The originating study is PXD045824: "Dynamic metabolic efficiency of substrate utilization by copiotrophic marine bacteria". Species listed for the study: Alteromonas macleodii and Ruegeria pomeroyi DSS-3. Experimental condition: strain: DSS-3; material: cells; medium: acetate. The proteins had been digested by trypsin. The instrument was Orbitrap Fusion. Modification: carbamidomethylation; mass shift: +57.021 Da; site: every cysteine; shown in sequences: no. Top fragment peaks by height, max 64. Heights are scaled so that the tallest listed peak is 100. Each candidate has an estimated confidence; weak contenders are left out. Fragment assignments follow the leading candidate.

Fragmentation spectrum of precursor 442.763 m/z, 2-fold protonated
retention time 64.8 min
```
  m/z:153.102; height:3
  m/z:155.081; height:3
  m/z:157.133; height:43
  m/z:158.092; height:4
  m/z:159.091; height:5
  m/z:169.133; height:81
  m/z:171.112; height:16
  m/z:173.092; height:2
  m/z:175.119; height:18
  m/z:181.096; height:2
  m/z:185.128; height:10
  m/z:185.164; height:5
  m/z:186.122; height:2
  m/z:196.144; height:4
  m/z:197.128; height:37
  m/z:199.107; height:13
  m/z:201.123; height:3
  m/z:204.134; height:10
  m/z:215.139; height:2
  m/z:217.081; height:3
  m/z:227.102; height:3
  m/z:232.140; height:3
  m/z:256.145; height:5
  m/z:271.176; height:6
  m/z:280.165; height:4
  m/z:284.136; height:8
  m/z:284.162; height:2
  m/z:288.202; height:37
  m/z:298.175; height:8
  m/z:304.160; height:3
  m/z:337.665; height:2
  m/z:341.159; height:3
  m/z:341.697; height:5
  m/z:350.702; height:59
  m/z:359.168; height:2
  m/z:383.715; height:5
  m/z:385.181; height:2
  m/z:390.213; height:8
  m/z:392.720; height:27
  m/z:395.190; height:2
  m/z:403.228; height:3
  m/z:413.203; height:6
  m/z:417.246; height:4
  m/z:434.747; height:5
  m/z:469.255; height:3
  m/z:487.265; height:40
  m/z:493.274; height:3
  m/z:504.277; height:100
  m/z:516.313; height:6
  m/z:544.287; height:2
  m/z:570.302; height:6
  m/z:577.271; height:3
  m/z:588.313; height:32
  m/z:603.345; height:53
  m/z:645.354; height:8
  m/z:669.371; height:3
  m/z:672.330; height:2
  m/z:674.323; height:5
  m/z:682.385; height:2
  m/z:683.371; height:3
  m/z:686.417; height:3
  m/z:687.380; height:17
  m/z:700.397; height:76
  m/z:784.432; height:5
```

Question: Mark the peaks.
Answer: {"504.277": "y4", "169.133": "internal PV-28", "700.397": "y6", "350.702": "y6^2+", "603.345": "y5", "157.133": "a2", "288.202": "y2", "197.128": "internal PV", "175.119": "y1", "185.128": "b2", "413.203": "internal PVSE", "271.176": "y2-17", "341.697": "y6-18^2+", "417.246": "y3", "158.092": "y1-17", "683.371": "y6-17", "217.081": "internal SE", "682.385": "y6-18", "284.162": "internal PVS"}

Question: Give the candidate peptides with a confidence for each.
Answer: ALPVSEIR
Match probability: 99%
Other candidates: none
Another precursor seems to contribute: TPVTPWGK/2 at m/z 443.24, with b2 199.107, y2 204.134, b3 298.175, y3 390.213, y4 487.265, y5 588.313, y6 687.380, y7 784.432